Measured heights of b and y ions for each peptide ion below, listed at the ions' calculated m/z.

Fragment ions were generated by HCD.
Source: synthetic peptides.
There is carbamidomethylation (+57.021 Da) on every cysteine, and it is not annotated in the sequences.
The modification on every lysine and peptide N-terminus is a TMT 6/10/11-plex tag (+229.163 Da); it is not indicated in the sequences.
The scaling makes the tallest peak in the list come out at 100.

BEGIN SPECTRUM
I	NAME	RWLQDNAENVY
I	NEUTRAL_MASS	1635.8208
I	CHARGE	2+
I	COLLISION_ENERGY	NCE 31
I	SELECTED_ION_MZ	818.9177
|Peak m/z|Intensity|Annotation|
|:-:|:-:|:-:|
|182.081|2|y(1)+|
|281.150|3|y(2)+|
|386.271|3|b(1)+|
|464.764|27|b(5)++|
|521.785|9|b(6)++|
|557.304|10|b(7)++|
|572.351|1|b(2)+|
|621.825|40|b(8)++|
|678.847|100|b(9)++|
|685.435|3|b(3)+|
|728.381|23|b(10)++|
|813.493|3|b(4)+|
|928.520|12|b(5)+|
|1042.563|3|b(6)+|
|1113.600|3|b(7)+|
|1242.643|11|b(8)+|
|1356.686|13|b(9)+|
END SPECTRUM

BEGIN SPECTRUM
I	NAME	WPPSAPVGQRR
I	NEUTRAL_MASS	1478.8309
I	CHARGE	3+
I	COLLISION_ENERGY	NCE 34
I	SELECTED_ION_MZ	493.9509
|Peak m/z|Intensity|Annotation|
|:-:|:-:|:-:|
|175.119|21|y(1)+|
|356.714|32|y(6)++|
|392.233|5|y(7)++|
|416.250|42|b(1)+|
|484.275|16|y(9)++|
|516.300|5|y(4)+|
|532.802|100|y(10)++|
|653.367|11|b(10)++|
|697.387|11|b(4)+|
|712.421|5|y(6)+|
|768.424|16|b(5)+|
END SPECTRUM

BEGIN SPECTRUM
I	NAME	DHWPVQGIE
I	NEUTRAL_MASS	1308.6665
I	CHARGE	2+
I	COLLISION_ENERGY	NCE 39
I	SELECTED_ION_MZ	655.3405
|Peak m/z|Intensity|Annotation|
|:-:|:-:|:-:|
|148.060|14|y(1)+|
|261.145|6|y(2)+|
|318.166|1|y(3)+|
|345.197|28|b(1)+|
|383.198|52|b(4)++|
|432.732|12|b(5)++|
|446.225|3|y(4)+|
|482.256|100|b(2)+|
|496.761|4|b(6)++|
|525.272|7|b(7)++|
|642.346|1|y(6)+|
|668.335|60|b(3)+|
|765.388|7|b(4)+|
|864.457|8|b(5)+|
|992.515|1|b(6)+|
|1049.537|2|b(7)+|
END SPECTRUM

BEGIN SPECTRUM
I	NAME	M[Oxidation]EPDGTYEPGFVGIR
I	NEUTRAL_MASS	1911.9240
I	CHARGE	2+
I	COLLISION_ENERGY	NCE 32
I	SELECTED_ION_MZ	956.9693
|Peak m/z|Intensity|Annotation|
|:-:|:-:|:-:|
|175.119|30|y(1)+|
|288.203|2|y(2)+|
|345.224|8|y(3)+|
|373.221|4|y(7)++|
|377.206|19|b(1)+|
|444.293|5|y(4)+|
|506.248|34|b(2)+|
|591.361|2|y(5)+|
|648.383|1|y(6)+|
|704.349|3|y(13)++|
|718.328|25|b(4)+|
|745.436|100|y(7)+|
|775.349|2|b(5)+|
|874.478|9|y(8)+|
|876.397|5|b(6)+|
|1037.542|14|y(9)+|
|1039.460|5|b(7)+|
|1138.589|4|y(10)+|
|1168.503|21|b(8)+|
|1195.611|73|y(11)+|
|1310.638|5|y(12)+|
|1322.577|1|b(10)+|
|1407.690|55|y(13)+|
|1469.646|1|b(11)+|
|1536.733|10|y(14)+|
|1568.714|1|b(12)+|
|1738.820|2|b(14)+|
END SPECTRUM

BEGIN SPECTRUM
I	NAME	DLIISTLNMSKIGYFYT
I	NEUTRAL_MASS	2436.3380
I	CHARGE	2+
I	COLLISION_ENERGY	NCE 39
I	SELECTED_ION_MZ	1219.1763
|Peak m/z|Intensity|Annotation|
|:-:|:-:|:-:|
|345.197|89|b(1)+|
|458.281|100|b(2)+|
|571.365|94|b(3)+|
|684.449|39|b(4)+|
|771.481|17|b(5)+|
|837.997|19|b(11)++|
|872.529|9|b(6)+|
|894.539|8|b(12)++|
|923.050|12|b(13)++|
|985.613|6|b(7)+|
|1004.581|7|b(14)++|
|1078.115|3|b(15)++|
|1099.656|10|b(8)+|
|1120.624|4|y(7)+|
|1159.647|2|b(16)++|
|1207.656|4|y(8)+|
|1230.697|4|b(9)+|
|1317.729|3|b(10)+|
|1338.697|2|y(9)+|
|1452.740|2|y(10)+|
|1753.903|2|y(13)+|
END SPECTRUM

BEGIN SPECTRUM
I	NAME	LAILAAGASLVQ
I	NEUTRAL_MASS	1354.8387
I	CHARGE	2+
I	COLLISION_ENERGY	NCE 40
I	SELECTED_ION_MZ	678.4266
|Peak m/z|Intensity|Annotation|
|:-:|:-:|:-:|
|147.076|100|y(1)+|
|246.145|23|y(2)+|
|343.254|21|b(1)+|
|414.291|30|b(2)+|
|527.375|51|b(3)+|
|640.460|71|b(4)+|
|711.497|76|b(5)+|
|782.534|27|b(6)+|
|839.555|28|b(7)+|
|910.592|13|b(8)+|
|997.624|15|b(9)+|
END SPECTRUM

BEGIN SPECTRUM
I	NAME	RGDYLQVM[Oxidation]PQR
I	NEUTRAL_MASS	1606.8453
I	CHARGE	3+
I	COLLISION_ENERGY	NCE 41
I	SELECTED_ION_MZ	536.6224
|Peak m/z|Intensity|Annotation|
|:-:|:-:|:-:|
|175.119|23|y(1)+|
|193.639|2|b(1)++|
|200.619|3|y(3)++|
|222.150|2|b(2)++|
|279.664|100|b(3)++|
|303.178|2|y(2)+|
|361.195|16|b(4)++|
|386.271|2|b(1)+|
|400.230|23|y(3)+|
|417.737|15|b(5)++|
|481.766|48|b(6)++|
|531.301|13|b(7)++|
|547.266|3|y(4)+|
|558.320|10|b(3)+|
|604.818|1|b(8)++|
|646.334|3|y(5)+|
|721.383|8|b(4)+|
|774.393|1|y(6)+|
|834.467|10|b(5)+|
|962.526|9|b(6)+|
|1061.594|2|b(7)+|
END SPECTRUM

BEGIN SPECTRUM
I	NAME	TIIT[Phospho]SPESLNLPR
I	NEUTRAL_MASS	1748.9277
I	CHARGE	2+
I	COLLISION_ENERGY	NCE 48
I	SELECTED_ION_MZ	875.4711
|Peak m/z|Intensity|Annotation|
|:-:|:-:|:-:|
|175.119|31|y(1)+|
|272.172|37|y(2)+|
|331.218|100|b(1)+|
|385.256|11|y(3)+|
|444.302|49|b(2)+|
|499.299|4|y(4)+|
|557.386|18|b(3)+|
|612.383|4|y(5)+|
|699.415|17|y(6)+|
|925.510|8|y(8)+|
|1012.542|6|y(9)+|
END SPECTRUM

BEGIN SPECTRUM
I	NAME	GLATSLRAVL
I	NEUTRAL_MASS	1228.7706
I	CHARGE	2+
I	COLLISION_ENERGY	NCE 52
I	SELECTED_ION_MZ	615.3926
|Peak m/z|Intensity|Annotation|
|:-:|:-:|:-:|
|132.102|9|y(1)+|
|231.170|14|y(2)+|
|287.192|84|b(1)+|
|400.276|99|b(2)+|
|458.309|15|y(4)+|
|464.793|9|b(7)++|
|471.313|100|b(3)+|
|572.361|78|b(4)+|
|658.425|4|y(6)+|
|659.393|76|b(5)+|
|759.472|3|y(7)+|
|772.477|12|b(6)+|
|830.509|5|y(8)+|
END SPECTRUM